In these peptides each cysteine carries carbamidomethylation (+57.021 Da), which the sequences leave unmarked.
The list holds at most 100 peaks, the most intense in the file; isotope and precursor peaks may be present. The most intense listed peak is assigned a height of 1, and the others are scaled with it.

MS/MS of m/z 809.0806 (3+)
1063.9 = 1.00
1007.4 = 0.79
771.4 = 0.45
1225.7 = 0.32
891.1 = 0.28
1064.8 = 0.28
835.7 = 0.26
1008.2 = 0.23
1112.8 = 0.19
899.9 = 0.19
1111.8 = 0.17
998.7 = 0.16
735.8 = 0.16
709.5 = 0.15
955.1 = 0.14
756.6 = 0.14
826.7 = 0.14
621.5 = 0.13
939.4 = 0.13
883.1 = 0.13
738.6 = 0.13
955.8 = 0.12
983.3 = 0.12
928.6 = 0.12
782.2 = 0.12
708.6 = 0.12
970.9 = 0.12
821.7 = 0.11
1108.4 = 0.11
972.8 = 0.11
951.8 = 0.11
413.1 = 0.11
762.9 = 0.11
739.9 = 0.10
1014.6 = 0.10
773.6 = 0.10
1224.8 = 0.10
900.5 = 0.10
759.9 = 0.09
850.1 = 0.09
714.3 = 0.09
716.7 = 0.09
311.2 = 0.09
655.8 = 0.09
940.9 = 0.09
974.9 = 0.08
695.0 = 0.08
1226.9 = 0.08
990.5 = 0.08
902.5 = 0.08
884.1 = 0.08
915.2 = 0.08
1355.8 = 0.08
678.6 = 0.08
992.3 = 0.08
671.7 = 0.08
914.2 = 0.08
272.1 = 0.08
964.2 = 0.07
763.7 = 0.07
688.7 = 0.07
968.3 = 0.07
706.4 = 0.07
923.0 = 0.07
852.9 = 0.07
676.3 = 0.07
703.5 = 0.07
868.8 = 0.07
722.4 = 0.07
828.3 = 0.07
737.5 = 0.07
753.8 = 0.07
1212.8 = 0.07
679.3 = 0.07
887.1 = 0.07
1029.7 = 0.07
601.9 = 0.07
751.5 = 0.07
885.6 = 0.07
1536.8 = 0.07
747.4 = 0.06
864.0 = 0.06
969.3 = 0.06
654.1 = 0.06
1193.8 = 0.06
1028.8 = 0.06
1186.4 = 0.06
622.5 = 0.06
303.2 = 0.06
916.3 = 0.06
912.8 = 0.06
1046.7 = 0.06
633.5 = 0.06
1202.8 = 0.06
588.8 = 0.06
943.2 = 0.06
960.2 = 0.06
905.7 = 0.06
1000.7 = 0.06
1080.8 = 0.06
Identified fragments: y5 621.5, y5 iso1 622.5, y12 2+ 678.6, y6 708.6, b6-H2O 738.6, b6 756.6, y14 2+ 771.4, y7 821.7, y15-H2O 2+ 826.7, y15 2+ 835.7, y16 2+ 899.9, b17 2+ 951.8, b8 955.8, y18 2+ 1007.4, y9-H2O 1046.7, y19 2+ 1063.9, y10-H2O 1193.8, y12 1355.8
ID: WLLSQQQADGSFQDLSPVIHR
Confidence in the match: high
Modified residues: none
Calculated monoisotopic mass: 2424.2186 Da
Precursor mass error: +0.6 ppm
Explained intensity: 34%
Cleavages seen: 11 of 20
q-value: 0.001
Specificity: one end was not made by the enzyme
Residues whose order the peaks leave open: W1-L2, S4-Q5, G10-D14, V18-R21

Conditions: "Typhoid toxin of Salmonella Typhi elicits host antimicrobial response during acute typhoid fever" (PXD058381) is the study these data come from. The sample analysed here came from Homo sapiens. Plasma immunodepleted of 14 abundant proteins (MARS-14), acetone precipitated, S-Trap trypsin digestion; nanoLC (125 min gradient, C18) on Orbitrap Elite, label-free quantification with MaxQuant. The enzyme used for digestion was trypsin. Fragment spectra were generated by CID and measured on LTQ Orbitrap Elite. The fragment scans are low resolution (about ±0.5 m/z).